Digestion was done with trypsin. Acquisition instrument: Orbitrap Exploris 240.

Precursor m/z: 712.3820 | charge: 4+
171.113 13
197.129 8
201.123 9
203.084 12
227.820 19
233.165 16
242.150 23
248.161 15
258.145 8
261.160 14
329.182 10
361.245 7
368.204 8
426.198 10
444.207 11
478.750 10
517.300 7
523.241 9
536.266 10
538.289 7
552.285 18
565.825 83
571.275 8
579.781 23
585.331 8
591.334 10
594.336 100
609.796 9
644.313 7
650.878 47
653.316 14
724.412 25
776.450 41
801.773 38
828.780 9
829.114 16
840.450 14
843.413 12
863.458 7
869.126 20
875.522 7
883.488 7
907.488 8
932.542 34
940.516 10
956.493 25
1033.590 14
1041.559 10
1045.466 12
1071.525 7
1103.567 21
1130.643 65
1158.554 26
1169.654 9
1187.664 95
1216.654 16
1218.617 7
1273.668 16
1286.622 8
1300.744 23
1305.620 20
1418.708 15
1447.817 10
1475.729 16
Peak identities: y2 248.161 | y3 361.245 | y5 591.334 | y7 776.450 | y8 875.522 | y9 932.542 | y10 1033.590 | y10 2+ 517.300 | y11 1130.643 | y11 2+ 565.825 | y12 1187.664 | y12 2+ 594.336 | y13 1300.744 | y13 2+ 650.878 | y14 1447.817 | y14 2+ 724.412 | y23 3+ 801.773 | y25 3+ 869.126 | b3 242.150 | b4 329.182 | b5 444.207 | b13 1286.622 | y12-H2O 1169.654 | y12-H2O 2+ 585.331 | b5-H2O 426.198 | GL internal 171.113 | LS internal 201.123 | FL-CO internal 233.165 | GLS internal 258.145 | FL internal 261.160 | PNR internal 368.204 | PNRPS internal 552.285
Putative IDs:
1) AGLSDPNRPSGSFLFLGPTGVGKTELTK [99%]
Elemental formula: C127H204N34O40; Monoisotopic mass: 2845.4974 Da; Backbone bonds with an ion: 15 of 27; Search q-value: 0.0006; Precursor neutral mass: 2845.499 Da